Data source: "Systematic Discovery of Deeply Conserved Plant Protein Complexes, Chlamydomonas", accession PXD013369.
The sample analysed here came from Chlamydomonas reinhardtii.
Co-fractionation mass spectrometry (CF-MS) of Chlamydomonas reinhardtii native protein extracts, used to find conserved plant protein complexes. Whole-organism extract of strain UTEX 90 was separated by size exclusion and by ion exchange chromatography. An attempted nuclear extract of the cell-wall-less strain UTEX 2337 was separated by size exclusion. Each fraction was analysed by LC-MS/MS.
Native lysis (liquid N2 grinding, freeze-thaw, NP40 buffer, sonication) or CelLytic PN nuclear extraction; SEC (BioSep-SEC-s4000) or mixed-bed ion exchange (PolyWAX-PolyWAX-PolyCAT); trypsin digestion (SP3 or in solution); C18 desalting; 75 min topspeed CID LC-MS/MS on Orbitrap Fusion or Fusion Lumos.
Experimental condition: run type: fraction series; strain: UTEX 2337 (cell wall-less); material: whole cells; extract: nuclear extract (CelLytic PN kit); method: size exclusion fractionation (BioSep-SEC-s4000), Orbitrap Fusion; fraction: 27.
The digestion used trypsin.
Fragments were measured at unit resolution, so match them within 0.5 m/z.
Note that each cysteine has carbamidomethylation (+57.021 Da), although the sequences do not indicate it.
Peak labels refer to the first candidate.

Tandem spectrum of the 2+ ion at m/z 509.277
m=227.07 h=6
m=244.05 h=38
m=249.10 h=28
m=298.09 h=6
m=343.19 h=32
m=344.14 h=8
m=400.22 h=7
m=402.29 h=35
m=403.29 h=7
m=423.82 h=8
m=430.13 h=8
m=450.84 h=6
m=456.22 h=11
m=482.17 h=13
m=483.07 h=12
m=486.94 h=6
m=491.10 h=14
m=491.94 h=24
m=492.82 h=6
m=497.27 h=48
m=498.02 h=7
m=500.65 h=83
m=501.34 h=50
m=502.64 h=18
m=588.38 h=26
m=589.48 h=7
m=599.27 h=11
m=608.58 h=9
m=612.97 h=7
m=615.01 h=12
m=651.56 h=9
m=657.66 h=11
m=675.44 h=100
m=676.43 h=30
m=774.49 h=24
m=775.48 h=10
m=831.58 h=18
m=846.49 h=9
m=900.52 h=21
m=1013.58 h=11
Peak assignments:
- 227.07: b2-NH3
- 244.05: b2
- 343.19: b3
- 402.29: y3
- 403.29: y3 13C
- 430.13: b4
- 500.65: p-H2O++
- 501.34: y4
- 588.38: y5
- 589.48: y5 13C
- 675.44: y6
- 676.43: y6 13C
- 774.49: y7
- 775.48: y7 13C
- 831.58: y8
Sequence: WGVSSVNLR (99%)
PTMs: none
Elemental formula: C45H72N14O13
Calculated mass: 1016.5403 Da
Matched intensity: 60%
Source protein: Uncharacterized protein (CHLRE_03g182600v5, A8JH69)
Taxon: Chlamydomonas reinhardtii
Residues whose order the peaks leave open: N7-R9